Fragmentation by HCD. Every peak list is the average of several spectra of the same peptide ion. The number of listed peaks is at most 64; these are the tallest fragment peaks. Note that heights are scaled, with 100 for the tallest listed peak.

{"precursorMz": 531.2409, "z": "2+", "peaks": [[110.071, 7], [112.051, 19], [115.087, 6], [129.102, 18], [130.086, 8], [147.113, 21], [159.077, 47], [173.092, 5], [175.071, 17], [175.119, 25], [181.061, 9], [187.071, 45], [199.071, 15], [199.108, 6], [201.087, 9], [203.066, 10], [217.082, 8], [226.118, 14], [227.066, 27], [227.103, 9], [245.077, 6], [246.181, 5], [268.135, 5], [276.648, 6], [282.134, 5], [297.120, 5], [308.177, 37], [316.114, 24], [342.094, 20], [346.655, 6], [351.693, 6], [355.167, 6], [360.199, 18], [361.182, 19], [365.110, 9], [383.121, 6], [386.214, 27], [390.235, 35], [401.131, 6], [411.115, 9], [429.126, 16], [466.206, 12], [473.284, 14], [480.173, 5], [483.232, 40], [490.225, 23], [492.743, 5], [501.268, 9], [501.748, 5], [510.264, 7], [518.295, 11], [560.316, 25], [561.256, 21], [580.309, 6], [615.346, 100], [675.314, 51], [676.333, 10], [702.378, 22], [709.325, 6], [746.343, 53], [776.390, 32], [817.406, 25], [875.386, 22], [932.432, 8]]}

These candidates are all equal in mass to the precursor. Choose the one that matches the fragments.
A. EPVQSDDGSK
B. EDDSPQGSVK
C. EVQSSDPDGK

Answer: B

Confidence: 99%
Assignments: 129.102 -> y_1-H2O | 130.086 -> y_1-NH3 | 147.113 -> y_1 | 217.082 -> a_2 | 227.066 -> b_2-H2O | 245.077 -> b_2 | 246.181 -> y_2 | 308.177 -> y_6(2+) | 342.094 -> b_3-H2O | 351.693 -> y_7(2+) | 390.235 -> y_4 | 429.126 -> b_4-H2O | 501.268 -> y_5-NH3 | 518.295 -> y_5 | 615.346 -> y_6 | 702.378 -> y_7 | 817.406 -> y_8 | 932.432 -> y_9